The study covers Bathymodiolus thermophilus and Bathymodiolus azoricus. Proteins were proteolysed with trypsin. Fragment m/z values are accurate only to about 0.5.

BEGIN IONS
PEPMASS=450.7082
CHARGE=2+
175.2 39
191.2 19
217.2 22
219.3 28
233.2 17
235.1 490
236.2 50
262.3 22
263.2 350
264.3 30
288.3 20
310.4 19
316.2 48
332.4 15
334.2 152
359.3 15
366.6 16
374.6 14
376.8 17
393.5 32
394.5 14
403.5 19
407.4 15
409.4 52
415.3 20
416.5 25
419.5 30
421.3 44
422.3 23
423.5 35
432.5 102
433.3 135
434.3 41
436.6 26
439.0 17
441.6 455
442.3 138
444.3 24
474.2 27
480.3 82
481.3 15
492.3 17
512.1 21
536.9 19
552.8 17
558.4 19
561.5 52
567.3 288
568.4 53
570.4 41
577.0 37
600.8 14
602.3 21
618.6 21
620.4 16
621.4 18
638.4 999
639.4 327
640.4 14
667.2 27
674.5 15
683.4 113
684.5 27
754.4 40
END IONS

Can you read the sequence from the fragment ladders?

In neutral form, the 2+ precursor at m/z 450.7082 has a mass of 899.402 Da.

Reading the y ions from the C-terminus, with water plus a proton (19.018) as the start:
y2 262.3: +243.3 = a gap, perhaps D + K/Q, or E + N, or G + W, or R + S
y3 409.4: +147.1 = F
y4 480.3: +70.9 = A
y5 567.3: +87.0 = S
y6 638.4: +71.1 = A
How far from the last y ion to MH+? 262.0 = a gap, perhaps D + F, or D + M(+15.99), or M + M, or V + Y

For the b series, read from the N-terminus and start from a proton (1.007):
b2 263.2: +262.2 = a gap, perhaps D + F, or D + M(+15.99), or M + M, or V + Y
b3 334.2: +71.0 = A
b4 421.3: +87.1 = S
b 754.4: +333.1 = a gap, perhaps F + W, or M(+15.99) + W
Gap between the last b ion and the whole peptide (MH+, less water): 128.0 = K/Q

Across the two ladders, b 754.4 to the complement of y 262.3: 115.3 = D

These singly charged ions give only part of the sequence: <gap 262.2>ASAFD(K/Q).

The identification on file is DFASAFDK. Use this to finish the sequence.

262.2 Da is DF, whose residues add up to 262.095.
Its calculated mass is 899.402 Da, and the precursor gives 899.402.

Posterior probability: 99%
What each peak is: 235.1 a2 | 262.3 y2 | 263.2 b2 | 316.2 b3-H2O | 334.2 b3 | 409.4 y3 | 421.3 b4 | 441.6 precursor-H2O++ | 474.2 b5-H2O | 480.3 y4 | 481.3 y4 13C | 567.3 y5 | 568.4 y5 13C | 638.4 y6 | 754.4 b7